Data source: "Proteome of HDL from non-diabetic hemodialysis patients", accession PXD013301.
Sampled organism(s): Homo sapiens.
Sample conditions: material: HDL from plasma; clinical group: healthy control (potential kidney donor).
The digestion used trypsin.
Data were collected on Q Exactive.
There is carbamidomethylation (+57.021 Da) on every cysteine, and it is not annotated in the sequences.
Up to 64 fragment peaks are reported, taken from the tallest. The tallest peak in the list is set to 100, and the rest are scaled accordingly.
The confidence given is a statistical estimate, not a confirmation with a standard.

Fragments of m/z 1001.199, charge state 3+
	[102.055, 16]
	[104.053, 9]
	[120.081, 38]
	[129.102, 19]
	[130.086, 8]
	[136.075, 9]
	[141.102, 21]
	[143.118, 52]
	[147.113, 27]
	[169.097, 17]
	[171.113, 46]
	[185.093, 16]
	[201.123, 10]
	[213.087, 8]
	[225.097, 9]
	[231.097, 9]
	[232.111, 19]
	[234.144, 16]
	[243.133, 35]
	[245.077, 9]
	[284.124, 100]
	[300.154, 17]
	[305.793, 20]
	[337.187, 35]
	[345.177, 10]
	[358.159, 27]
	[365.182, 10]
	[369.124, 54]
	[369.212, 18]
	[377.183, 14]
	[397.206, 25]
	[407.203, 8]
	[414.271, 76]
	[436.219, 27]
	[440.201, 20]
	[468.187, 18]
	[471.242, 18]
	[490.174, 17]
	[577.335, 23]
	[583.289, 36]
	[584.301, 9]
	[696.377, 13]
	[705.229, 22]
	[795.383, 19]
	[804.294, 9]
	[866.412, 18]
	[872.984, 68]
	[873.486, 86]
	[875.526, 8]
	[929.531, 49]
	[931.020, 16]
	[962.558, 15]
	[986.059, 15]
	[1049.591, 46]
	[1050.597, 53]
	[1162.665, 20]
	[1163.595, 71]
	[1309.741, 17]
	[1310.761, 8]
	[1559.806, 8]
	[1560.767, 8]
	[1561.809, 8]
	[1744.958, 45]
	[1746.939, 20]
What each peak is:
  147.113 y1 +K
  414.271 y4 +PGI
  577.335 y5 +Y
  875.526 y8 +GLK
  962.558 y9 +S
  1049.591 y10 +S
  1162.665 y11 +I
  1309.741 y12 +F
  1744.958 y17
  872.984 y17²⁺
  929.531 y18²⁺ +L
  986.059 y19²⁺ +I
  1050.597 y20²⁺ +E
  171.113 b2 +GI
  300.154 b3 +E
  129.102 y1-H2O
  130.086 y1-NH3
  143.118 a2
  345.177 int. ISSG
  358.159 int. EDL
  365.182 int. LPN(-nh3)G
  436.219 int. PN(-nh3)GLA
  471.242 int. DLEI
  583.289 int. PN(-nh3)GLAF
  102.055 Imm-E
  120.081 Imm-F
  136.075 Imm-Y
  873.486 y17²⁺ 13C
Peptide candidates:
- GIETGSEDLEILPN(-nh3)GLAFISSGLKYPGIK (confidence 0.70)